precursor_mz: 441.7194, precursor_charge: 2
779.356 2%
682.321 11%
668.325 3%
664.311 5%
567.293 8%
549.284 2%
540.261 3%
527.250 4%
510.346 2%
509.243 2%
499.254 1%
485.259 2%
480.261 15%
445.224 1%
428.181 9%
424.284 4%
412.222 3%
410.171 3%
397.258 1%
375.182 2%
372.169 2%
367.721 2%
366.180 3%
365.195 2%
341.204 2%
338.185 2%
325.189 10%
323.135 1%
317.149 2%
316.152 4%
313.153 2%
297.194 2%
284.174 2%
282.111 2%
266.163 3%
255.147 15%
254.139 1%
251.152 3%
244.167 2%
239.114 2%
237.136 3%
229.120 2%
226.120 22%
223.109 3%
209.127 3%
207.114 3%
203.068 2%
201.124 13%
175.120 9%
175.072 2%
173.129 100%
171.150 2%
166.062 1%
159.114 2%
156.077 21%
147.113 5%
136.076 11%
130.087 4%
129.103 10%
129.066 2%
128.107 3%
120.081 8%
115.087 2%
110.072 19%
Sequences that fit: {"ISDFGTSR": "likely, 70%", "none of these": "long shot, 30%"}
Interpreted peaks: 175.120 y1; 567.293 y5; 682.321 y6; 201.124 b2; 316.152 b3; 549.284 y5-H2O; 664.311 y6-H2O; 173.129 a2; 175.072 int. SD-CO; 203.068 int. SD; 120.081 Imm-F

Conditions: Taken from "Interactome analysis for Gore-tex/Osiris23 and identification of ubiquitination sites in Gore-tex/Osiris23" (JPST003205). Sample origin: Drosophila melanogaster. Experimental condition: strain: Schneider 2 (S2) cells; material: cultured cells; medium: Sf-900II serum-free medium. Cleavage enzyme: trypsin.